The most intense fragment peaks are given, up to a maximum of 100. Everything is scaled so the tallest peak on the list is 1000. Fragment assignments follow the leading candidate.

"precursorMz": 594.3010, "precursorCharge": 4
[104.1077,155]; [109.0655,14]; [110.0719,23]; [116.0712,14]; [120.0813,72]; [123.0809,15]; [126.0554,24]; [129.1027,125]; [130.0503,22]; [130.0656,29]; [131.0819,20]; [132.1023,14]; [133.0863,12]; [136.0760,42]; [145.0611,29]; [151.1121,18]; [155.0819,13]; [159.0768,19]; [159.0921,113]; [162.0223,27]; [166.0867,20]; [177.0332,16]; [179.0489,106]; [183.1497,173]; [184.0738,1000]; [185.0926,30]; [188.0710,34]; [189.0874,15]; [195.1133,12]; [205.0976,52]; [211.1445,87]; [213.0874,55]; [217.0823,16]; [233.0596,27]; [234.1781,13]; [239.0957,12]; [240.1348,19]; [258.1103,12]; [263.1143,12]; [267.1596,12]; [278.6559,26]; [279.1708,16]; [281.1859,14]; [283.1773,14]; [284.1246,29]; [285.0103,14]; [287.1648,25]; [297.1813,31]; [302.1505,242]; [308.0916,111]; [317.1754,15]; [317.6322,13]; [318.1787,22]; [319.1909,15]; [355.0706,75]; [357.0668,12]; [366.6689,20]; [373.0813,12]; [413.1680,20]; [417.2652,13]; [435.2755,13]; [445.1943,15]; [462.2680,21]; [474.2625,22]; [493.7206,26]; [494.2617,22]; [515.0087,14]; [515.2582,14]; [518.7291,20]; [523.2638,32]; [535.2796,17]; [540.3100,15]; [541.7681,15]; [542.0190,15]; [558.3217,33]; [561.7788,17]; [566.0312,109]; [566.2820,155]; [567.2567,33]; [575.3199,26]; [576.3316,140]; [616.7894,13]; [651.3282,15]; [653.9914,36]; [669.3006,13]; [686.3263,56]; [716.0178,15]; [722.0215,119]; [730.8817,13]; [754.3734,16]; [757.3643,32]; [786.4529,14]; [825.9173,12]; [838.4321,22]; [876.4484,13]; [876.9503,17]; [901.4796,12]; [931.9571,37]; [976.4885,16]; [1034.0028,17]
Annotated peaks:
mz,ion
205.10,y1
302.15,y2
786.45,y6
901.48,y7
730.88,y12^2+
876.45,y15^2+
976.49,y17^2+
651.33,y17^3+
1034.00,y18^2+
722.02,y19^3+
541.77,y19^4+
754.37,y20^3+
566.03,y20^4+
211.14,b2
494.26,b5
931.96,y16-18^2+
183.15,a2
258.11,int AEG
284.12,int PDA
413.17,int PDAE
110.07,immonium H
120.08,immonium F
159.09,immonium W
542.02,y19^4+ M+1
566.28,y20^4+ M+1
876.95,y15^2+ M+1
Peptide call: LPPDAEGPHGQFVQDKKVEPW (confidence 0.99)
PTMs: none; Chemical formula: C109H160N28O32; Protein: Carbonyl reductase [NADPH] 1 (Cbr1, P48758); Precursor neutral mass: 2373.175 Da; Order not shown by the fragments: G7-H9, G10-Q14, K16-E19

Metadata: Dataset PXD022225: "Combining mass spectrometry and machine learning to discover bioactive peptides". The biological source of the sample is Mus musculus. The experiment did not involve protease digestion of the sample. Which fragmentation method? HCD.